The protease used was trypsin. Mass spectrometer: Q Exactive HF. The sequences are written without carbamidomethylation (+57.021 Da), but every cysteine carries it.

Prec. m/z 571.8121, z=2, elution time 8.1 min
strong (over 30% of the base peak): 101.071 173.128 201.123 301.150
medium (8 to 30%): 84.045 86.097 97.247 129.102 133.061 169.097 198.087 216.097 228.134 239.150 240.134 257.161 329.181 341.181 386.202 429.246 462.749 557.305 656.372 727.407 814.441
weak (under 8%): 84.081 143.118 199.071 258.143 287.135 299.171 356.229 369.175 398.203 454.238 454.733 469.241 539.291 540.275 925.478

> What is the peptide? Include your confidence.
SIQSAVQKPAN (99%)

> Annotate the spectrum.
y1 at 133.061 | y3 at 301.150 | y4 at 429.246 | y5 at 557.305 | y6 at 656.372 | y7 at 727.407 | y8 at 814.441 | b2 at 201.123 | b3 at 329.181 | y5-NH3 at 540.275 | y9-NH3 at 925.478 | y9-H2O^2 at 462.749 | b4-H2O at 398.203 | b5-H2O at 469.241 | a2 at 173.128 | int PA at 169.097 | int QS-H2O at 198.087 | int QS at 216.097 | int VQ at 228.134 | int SAV-H2O at 240.134 | int QK at 257.161 | int SAV at 258.143 | int QSA at 287.135 | int AVQ at 299.171 | int VQK at 356.229 | int QSAV at 386.202 | Q-NH3 immonium at 84.045 | K-NH3 immonium at 84.081 | L/I immonium at 86.097 | Q immonium at 101.071

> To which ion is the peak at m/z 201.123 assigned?
m/z 201.123 is due to b2, that is, the first 2 residues (SI), charge 1+.

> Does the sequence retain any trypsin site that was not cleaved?
No missed sites.

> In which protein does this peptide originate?
Apolipophorin-3b (P10762, Locusta migratoria), residues 169 to 179.

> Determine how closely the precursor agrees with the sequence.
The calculated m/z equals 571.8118; accordingly, the error equals +0.4 ppm.